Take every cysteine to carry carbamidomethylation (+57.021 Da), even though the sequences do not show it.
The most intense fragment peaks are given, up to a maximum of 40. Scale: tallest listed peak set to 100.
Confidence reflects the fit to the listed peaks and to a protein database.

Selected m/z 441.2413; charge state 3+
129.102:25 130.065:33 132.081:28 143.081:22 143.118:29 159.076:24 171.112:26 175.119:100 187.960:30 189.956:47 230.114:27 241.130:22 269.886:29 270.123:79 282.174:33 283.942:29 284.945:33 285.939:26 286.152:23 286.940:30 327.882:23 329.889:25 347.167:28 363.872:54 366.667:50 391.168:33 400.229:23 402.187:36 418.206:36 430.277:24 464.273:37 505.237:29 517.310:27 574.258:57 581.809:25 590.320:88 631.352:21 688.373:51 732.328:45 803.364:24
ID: (carb)-VTRPHGNSGVVR [80%]
Observed mass: 1320.702 Da
Ions assigned: b1+ 143.081 | y1+ 175.119 | b3+ 400.229 | y4+ 430.277 | y5+ 517.310 | y11-NH3++ 581.809 | y11++ 590.320 | y6+ 631.352 | y7+ 688.373

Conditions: Biological source: Arabidopsis thaliana. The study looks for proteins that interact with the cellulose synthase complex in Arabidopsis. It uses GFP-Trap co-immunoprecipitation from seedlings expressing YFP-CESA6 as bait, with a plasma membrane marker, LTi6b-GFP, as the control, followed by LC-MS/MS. Recorded for this sample: material: seedlings; genotype: expressing LTi6b-GFP; treatment: control bait LTi6b-GFP; time: 10 days old; extract: GFP-Trap immunoprecipitation, on-bead trypsin digest. Digested with trypsin. Spectra from Q Exactive, fragmentation method HCD.